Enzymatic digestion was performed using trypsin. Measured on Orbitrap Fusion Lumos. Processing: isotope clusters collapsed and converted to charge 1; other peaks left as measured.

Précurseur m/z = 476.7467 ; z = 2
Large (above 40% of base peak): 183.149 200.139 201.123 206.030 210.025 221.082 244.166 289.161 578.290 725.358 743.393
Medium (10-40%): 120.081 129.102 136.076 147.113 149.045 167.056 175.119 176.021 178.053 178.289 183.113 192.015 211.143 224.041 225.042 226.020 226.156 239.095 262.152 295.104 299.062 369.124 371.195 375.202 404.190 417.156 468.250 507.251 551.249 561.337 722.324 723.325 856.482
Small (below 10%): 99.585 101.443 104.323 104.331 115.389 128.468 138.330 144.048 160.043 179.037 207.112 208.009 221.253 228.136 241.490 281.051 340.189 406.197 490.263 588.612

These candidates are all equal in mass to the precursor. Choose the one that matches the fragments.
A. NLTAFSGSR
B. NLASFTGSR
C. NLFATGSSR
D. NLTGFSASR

Select C (NLFATGSSR). Totals of matched b and y ions: 5 for A, 4 for B, 7 for C and 4 for D.

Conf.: secure, 99%
Assigned peaks: 120.081 is imm F, 175.119 is y1, 200.139 is a2, 228.136 is b2, 262.152 is y2, 375.202 is b3, 507.251 is y5, 578.290 is y6, 725.358 is y7